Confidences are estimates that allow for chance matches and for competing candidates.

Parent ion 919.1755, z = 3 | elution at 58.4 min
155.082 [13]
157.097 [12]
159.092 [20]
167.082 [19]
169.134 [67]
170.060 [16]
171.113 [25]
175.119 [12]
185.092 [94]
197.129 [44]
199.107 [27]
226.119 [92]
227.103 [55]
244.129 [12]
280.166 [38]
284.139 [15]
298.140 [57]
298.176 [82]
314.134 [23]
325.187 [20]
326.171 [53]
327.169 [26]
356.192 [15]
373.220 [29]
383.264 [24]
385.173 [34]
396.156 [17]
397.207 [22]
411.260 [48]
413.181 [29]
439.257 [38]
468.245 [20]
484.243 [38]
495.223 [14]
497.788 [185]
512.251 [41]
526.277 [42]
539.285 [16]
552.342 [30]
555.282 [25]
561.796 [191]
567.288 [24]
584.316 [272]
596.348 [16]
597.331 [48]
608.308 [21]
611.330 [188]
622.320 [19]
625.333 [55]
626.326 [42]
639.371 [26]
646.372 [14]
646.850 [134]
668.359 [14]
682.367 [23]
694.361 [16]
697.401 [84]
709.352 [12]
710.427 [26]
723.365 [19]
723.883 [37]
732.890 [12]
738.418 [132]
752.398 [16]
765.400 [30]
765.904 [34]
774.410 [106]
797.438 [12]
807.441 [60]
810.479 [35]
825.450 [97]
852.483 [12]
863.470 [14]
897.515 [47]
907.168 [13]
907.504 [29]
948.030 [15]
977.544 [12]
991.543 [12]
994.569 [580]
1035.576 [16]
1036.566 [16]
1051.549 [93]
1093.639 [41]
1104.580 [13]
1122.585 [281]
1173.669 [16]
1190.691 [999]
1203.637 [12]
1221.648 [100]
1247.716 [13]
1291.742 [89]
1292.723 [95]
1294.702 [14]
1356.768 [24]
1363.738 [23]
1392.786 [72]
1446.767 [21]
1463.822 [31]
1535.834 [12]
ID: WPEVLLSPEAVAATTPVPSLLPNPTR - 0.98
Modifications: none | Bond coverage: 21 of 25 | Protein match: Tumor necrosis factor receptor superfamily member 19L (RELT, Q969Z4) | Precursor neutral mass: 2754.505 Da
Fragment matches:
int SP-CO: 157.097
imm(W): 159.092
int SP-H2O: 167.082
int PV-CO: 169.134
int AV: 171.113
y1: 175.119
int SP: 185.092
int PV: 197.129
int TP: 199.107
int AAT-H2O: 226.119
int PE: 227.103
int AAT: 244.129
int LSP-H2O: 280.166
b2: 284.139
int PEA: 298.140
int LSP: 298.176
int SPE: 314.134
int LPN: 325.187
int PEV: 326.171
y3-NH3: 356.192
y3: 373.220
int SPEA: 385.173
int PEAV: 397.207
int LLSP: 411.260
b3: 413.181
int PEVL: 439.257
int PEAVA: 468.245
y9++: 497.788
b4: 512.251
int PEAVAA: 539.285
int PEVLL: 552.342
y5-NH3: 567.288
y5: 584.316
b5: 625.333
int PEVLLS: 639.371
y12++: 646.372
y6: 697.401
a6: 710.427
b6: 738.418
b7-H2O: 807.441
y7: 810.479
b7: 825.450
y8: 897.515
y9-NH3: 977.544
y9: 994.569
b9: 1051.549
y10: 1093.639
b10-H2O: 1104.580
b10: 1122.585
y11-NH3: 1173.669
y11: 1190.691
b11-H2O: 1203.637
b11: 1221.648
y12: 1291.742
b13: 1363.738
y13: 1392.786
b14-H2O: 1446.767
y14: 1463.822

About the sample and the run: Derived from Homo sapiens. Enzymatic digestion was performed using trypsin. Fragmented by HCD.